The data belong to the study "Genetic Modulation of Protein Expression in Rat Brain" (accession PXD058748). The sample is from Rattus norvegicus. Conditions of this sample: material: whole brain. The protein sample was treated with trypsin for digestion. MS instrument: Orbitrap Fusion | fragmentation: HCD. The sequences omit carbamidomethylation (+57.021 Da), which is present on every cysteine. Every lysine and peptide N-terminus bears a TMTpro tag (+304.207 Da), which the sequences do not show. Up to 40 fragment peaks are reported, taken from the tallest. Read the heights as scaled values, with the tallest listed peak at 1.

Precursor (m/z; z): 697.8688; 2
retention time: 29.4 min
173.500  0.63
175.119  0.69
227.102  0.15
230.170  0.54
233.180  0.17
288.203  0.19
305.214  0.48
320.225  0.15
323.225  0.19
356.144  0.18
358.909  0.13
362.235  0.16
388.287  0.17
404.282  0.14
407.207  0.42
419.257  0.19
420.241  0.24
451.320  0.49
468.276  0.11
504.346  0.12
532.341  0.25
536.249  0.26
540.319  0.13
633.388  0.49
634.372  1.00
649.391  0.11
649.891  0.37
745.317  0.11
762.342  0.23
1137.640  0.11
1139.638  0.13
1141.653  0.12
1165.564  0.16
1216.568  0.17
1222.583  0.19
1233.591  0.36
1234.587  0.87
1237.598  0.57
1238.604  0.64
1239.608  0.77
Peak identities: 175.119 [y1 +R] | 407.207 [y3 +TM] | 536.249 [y4 +E] | 762.342 [y6 +PE] | 362.235 [b1 +G] | 419.257 [b2 +G] | 532.341 [b3 +L] | 633.388 [b4 +T] | 745.317 [y6-17] | 504.346 [a3] | 356.144 [int PEE] | 305.214 [whole tag]
First choice: GGLTPEETMR 0.99
PTMs: only the fixed ones
Calculated monoisotopic mass: 1393.7196 Da
Precursor mass error: +2.5 ppm
Explained intensity: 28%
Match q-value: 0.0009
Measured neutral mass: 1393.723 Da